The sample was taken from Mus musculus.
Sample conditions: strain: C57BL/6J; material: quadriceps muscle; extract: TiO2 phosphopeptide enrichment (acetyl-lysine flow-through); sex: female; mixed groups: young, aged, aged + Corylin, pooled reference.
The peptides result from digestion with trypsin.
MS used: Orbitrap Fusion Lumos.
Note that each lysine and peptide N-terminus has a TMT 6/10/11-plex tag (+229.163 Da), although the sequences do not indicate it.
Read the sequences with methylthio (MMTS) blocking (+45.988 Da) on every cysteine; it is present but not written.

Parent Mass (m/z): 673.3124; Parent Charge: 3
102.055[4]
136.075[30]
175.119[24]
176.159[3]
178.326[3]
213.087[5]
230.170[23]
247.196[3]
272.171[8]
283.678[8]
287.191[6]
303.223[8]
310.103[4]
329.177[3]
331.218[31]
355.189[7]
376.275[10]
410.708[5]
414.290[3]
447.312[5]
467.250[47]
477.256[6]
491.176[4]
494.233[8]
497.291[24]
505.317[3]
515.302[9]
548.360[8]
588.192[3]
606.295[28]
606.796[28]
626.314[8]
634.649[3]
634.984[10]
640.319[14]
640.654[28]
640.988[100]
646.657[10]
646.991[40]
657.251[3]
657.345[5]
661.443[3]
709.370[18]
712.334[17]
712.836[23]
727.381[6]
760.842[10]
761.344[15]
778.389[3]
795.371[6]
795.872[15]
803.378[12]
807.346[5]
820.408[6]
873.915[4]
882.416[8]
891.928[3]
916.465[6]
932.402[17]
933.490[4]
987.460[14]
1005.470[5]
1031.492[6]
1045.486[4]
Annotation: 136.08 imm Y, 175.12 y1, 213.09 int. PD, 230.17 tag ion, 303.22 a1, 329.18 y4^2, 331.22 b1, 410.71 y5^2, 467.25 y6^2, 477.26 y3-NH3, 491.18 int. PDYD, 497.29 b3-H3PO4, 606.30 y8^2, 606.80 y8^2 isotope, 640.32 y4-NH3, 640.65 prec-H3PO4^3, 657.35 y4, 709.37 b5-H3PO4, 712.33 y10^2, 712.84 y10^2 isotope, 795.37 y12-H3PO4^2, 803.38 y5-NH3, 807.35 b5, 820.41 y5, 916.47 y6-NH3, 933.49 y6, 987.46 b7-H3PO4, 1031.49 y7-NH3
Peptide call: TPS[+79.9663]PDYDLYYYRR
Confidence: 0.80
Other contenders: T[+79.9663]PSPDYDLYYYRR 0.20
The site of the modification is ambiguous.
From protein: Titin (Ttn, A2ASS6) | Taxon: Mus musculus